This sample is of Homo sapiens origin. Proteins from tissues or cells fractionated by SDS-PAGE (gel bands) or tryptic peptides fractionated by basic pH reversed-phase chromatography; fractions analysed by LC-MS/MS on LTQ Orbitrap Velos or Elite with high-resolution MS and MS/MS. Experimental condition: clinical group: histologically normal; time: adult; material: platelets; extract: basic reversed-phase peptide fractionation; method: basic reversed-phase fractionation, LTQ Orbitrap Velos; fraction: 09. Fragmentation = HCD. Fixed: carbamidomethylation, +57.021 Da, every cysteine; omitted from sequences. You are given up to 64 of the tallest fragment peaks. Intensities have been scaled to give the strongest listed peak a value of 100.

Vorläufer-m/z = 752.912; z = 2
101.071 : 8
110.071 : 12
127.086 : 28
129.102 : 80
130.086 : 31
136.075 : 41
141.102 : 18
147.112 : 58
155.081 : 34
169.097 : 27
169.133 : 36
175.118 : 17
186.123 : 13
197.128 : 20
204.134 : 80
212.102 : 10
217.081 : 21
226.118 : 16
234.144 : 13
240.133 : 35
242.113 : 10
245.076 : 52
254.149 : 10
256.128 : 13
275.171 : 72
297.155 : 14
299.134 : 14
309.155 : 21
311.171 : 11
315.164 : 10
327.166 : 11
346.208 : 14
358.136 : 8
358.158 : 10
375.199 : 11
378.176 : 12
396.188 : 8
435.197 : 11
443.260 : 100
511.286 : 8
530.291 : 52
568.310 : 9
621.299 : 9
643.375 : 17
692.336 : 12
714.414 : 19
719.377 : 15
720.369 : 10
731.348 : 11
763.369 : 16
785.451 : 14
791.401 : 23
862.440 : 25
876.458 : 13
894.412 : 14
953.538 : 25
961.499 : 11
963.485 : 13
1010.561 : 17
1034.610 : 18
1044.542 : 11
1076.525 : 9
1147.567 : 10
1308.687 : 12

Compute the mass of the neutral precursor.
First m/z − 1.00728, then × 2: 1503.809 Da.

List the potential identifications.
VPGPGSGPAAALSPAAGK (0.98)

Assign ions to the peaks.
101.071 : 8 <n/a>
110.071 : 12 <n/a>
127.086 : 28 <int PG-CO>
129.102 : 80 <y1-H2O>
130.086 : 31 <y1-NH3>
136.075 : 41 <n/a>
141.102 : 18 <int PA-CO>
147.112 : 58 <y1>
155.081 : 34 <int PG>
169.097 : 27 <int PA>
169.133 : 36 <a2>
175.118 : 17 <n/a>
186.123 : 13 <y2-H2O>
197.128 : 20 <b2>
204.134 : 80 <y2>
212.102 : 10 <int GPG>
217.081 : 21 <n/a>
226.118 : 16 <int GPA>
234.144 : 13 <n/a>
240.133 : 35 <int PAA>
242.113 : 10 <int PGS>
245.076 : 52 <n/a>
254.149 : 10 <b3>
256.128 : 13 <int SPA>
275.171 : 72 <y3>
297.155 : 14 <int GPAA>
299.134 : 14 <int GPGS>
309.155 : 21 <int PGPG>
311.171 : 11 <int PAAA>
315.164 : 10 <n/a>
327.166 : 11 <int SPAA>
346.208 : 14 <y4>
358.136 : 8 <n/a>
358.158 : 10 <n/a>
375.199 : 11 <n/a>
378.176 : 12 <n/a>
396.188 : 8 <int PGPGS>
435.197 : 11 <n/a>
443.260 : 100 <y5>
511.286 : 8 <int PAAALS>
530.291 : 52 <y6>
568.310 : 9 <n/a>
621.299 : 9 <n/a>
643.375 : 17 <y7>
692.336 : 12 <n/a>
714.414 : 19 <y8>
719.377 : 15 <n/a>
720.369 : 10 <b9>
731.348 : 11 <n/a>
763.369 : 16 <n/a>
785.451 : 14 <y9>
791.401 : 23 <b10>
862.440 : 25 <b11>
876.458 : 13 <n/a>
894.412 : 14 <n/a>
953.538 : 25 <y11>
961.499 : 11 <n/a>
963.485 : 13 <n/a>
1010.561 : 17 <y12>
1034.610 : 18 <n/a>
1044.542 : 11 <b13-H2O>
1076.525 : 9 <n/a>
1147.567 : 10 <n/a>
1308.687 : 12 <y16>

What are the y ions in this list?
y1, y2, y3, y4, y5, y6, y7, y8, y9, y11, y12 and y16.

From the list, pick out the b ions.
b2, b3, b9, b10 and b11.

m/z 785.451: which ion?
m/z 785.451, ion y9, the last 9 residues (AALSPAAGK), charge 1+.

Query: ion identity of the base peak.
That's y5 at m/z 443.260, in other words the last 5 residues (PAAGK), charge 1+.